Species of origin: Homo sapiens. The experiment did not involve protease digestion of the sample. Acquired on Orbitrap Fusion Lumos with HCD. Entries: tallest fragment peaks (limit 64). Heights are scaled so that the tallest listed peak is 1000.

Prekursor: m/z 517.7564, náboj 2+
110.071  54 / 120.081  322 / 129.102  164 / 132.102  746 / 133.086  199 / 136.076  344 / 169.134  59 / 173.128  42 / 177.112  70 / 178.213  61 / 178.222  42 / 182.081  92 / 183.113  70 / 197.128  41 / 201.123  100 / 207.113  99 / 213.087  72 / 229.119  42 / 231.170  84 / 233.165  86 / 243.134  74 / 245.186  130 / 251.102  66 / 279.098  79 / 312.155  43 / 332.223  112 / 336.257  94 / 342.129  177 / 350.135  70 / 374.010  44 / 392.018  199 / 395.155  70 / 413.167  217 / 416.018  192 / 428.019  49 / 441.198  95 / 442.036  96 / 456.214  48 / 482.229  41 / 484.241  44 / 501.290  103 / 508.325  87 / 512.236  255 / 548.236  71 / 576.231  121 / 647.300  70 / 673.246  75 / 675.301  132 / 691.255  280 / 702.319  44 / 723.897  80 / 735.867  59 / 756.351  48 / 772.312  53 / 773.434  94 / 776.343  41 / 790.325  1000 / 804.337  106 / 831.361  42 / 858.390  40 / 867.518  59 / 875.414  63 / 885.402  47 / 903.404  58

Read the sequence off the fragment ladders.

From precursor m/z 517.7564 and charge 2+, the neutral mass comes to 1033.498 Da.

The b-ion series, read from the N-terminus, with a start of 1.007 (one proton):
b2 197.128: +196.121 = perhaps P + V (order unknown)
b3 312.155: +115.027 = D
b4 441.198: +129.043 = E
b5 512.236: +71.038 = A
b6 675.301: +163.065 = Y
b7 790.325: +115.024 = D
b8 903.404: +113.079 = L/I
From the last b ion up to MH+ less water: 113.09 = L/I

Combined: [196.121]DEAYDLL. These steps give only the mass of each gap. Each L may be isoleucine.

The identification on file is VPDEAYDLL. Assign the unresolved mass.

The gap of 196.121 is VP, calculated 196.121.
Peptide mass: 1033.497 Da (calculated).

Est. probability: 0.99
Fragment ions:
y1	132.102
immonium Y	136.076
a2	169.134
b2	197.128
y2	245.186
b3	312.155
internal PDE	342.129
internal AYD	350.135
internal PDEA	413.167
b4	441.198
a5	484.241
b5	512.236
internal PDEAY	576.231
a6	647.300
b6	675.301
internal PDEAYD	691.255
b7-H2O	772.312
b7	790.325
a8	875.414
b8-H2O	885.402
b8	903.404